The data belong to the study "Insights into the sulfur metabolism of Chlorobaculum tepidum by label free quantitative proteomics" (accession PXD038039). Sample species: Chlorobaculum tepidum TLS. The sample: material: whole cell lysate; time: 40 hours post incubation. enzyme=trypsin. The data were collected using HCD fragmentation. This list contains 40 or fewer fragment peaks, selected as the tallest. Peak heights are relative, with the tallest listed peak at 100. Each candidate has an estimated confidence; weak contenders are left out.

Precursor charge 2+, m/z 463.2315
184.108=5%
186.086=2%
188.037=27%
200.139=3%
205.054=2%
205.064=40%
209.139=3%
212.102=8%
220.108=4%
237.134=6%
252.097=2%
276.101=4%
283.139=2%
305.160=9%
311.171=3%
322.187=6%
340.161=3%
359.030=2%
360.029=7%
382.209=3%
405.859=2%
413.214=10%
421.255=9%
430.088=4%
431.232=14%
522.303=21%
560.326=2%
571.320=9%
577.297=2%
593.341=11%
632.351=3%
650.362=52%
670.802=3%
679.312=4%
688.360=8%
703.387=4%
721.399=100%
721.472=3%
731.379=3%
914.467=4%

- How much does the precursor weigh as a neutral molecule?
  That works out to 924.448 Da: (m/z − 1.00728) × 2.

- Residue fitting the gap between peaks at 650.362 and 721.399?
  Difference 71.037, in line with alanine (A) (residue mass 71.037).

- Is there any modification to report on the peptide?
  Yes. Modification(s): oxidation on M2.

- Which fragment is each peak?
  m/z 322.187: y2
m/z 421.255: y3
m/z 522.303: y4
m/z 593.341: y5
m/z 650.362: y6
m/z 721.399: y7
m/z 205.064: b2
m/z 276.101: b3
m/z 305.160: y2-NH3
m/z 632.351: y6-H2O
m/z 703.387: y7-H2O
m/z 212.102: b3-CH4SO
m/z 340.161: b5-CH4SO
m/z 431.232: p-CH4SO++

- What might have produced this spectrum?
  GM[+15.9949]AGATVFR
Estimated probability: 99%

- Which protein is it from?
  Uncharacterized protein (CT2101, Q8KAQ5), residues 36 to 44.

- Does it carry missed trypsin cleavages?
  It has none.